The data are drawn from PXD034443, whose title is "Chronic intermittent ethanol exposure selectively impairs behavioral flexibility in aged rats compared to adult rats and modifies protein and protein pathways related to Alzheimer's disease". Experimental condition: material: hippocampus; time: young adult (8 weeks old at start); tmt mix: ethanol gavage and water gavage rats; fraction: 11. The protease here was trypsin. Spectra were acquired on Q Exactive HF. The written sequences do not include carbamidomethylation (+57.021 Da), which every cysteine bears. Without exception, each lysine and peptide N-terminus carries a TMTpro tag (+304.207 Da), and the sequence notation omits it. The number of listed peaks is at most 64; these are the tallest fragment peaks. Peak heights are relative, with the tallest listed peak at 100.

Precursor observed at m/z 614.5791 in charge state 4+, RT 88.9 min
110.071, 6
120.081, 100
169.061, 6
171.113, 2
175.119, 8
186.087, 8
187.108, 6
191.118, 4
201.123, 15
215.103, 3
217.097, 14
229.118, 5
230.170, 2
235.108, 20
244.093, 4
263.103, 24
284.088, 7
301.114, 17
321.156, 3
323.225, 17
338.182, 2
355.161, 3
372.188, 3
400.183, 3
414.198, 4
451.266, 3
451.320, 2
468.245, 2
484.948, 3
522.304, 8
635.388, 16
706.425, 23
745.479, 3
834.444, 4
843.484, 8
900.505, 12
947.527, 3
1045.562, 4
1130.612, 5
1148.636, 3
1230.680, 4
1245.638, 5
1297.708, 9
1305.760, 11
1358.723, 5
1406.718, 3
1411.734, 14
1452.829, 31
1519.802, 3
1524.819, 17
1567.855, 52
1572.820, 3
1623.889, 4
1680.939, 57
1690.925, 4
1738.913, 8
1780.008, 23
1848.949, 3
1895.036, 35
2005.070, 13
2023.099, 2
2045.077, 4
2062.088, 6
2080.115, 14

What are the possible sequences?
1. FDLGQDVIDFTGHALALYR (99%)

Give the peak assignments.
175.119 [y(1)+]; 338.182 [y(2)+]; 451.266 [y(3)+]; 522.304 [y(4)+]; 635.388 [y(5)+]; 706.425 [y(6)+]; 843.484 [y(7)+]; 900.505 [y(8)+]; 321.156 [y(2)-NH3+]; 1130.612 [y(10)-H2O+]; 1245.638 [y(11)-H2O+]; 1358.723 [y(12)-H2O+]; 1572.820 [y(14)-H2O+]; 301.114 [int(GQD)]; 400.183 [int(GQDV)]; 414.198 [int(DLGQ)]; 110.071 [imm H]; 120.081 [imm F]

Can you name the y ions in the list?
y1, y2, y3, y4, y5, y6, y7 and y8.

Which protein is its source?
Rab GDP dissociation inhibitor alpha (Gdi1, P50398), residues 175 to 193.